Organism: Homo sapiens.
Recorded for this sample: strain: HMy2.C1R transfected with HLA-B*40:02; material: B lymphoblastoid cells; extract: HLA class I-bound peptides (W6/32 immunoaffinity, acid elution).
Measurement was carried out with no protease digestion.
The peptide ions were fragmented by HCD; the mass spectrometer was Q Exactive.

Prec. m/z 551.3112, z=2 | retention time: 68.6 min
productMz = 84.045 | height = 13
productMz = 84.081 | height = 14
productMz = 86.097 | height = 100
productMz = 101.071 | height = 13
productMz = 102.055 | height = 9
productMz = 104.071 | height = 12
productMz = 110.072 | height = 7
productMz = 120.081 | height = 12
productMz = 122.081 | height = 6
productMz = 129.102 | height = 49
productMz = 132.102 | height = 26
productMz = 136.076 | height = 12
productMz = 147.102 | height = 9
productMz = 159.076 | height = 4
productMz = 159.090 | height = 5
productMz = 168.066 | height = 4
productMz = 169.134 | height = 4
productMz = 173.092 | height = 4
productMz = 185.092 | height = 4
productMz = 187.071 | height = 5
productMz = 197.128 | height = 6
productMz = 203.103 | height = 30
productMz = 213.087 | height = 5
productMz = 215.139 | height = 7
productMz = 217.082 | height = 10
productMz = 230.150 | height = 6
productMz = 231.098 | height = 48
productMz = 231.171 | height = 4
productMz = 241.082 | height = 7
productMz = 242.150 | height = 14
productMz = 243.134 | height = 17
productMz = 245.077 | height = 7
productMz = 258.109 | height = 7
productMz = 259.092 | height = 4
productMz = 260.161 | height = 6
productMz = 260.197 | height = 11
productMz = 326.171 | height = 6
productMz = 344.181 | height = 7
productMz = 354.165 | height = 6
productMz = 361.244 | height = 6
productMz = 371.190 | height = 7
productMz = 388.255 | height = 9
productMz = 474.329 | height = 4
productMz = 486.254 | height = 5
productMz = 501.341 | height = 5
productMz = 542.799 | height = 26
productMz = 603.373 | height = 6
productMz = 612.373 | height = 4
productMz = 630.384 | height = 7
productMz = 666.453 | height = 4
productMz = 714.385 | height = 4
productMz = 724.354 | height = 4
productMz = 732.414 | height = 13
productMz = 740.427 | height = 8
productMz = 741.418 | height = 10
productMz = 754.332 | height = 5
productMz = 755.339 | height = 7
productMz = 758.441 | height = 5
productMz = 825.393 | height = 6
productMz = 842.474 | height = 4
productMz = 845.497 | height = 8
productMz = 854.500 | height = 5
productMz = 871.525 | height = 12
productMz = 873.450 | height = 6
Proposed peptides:
1. TELQELKQL, probability 99%
Mods: none
Elemental formula: C48H84N12O17
Calculated mass: 1100.6077 Da
Explained intensity: 59%
From protein: TBC1 domain family member 24 (TBC1D24, Q9ULP9)
Position in protein: 30-38
Neutral mass: 1100.608 Da
Order taken from the database: T1-E2
Identified fragments:
Imm-L/I	86.10
b2	231.10
a2	203.10
y1	132.10
precursor-NH3++	542.80
y2-NH3	243.13
y2-H2O	242.15
Imm-K-NH3	84.08
Imm-E-H2O	84.05
Imm-Q	101.07
y7	871.53
y6-NH3	741.42
Imm-E	102.06
y3	388.26
y6-H2O	740.43
y5	630.38
internal ELQ	371.19
internal QE	258.11
b3	344.18
b3-H2O	326.17
y2	260.16
y6	758.44
y4	501.34
y7-NH3	854.50
b2-H2O	213.09
y5-H2O	612.37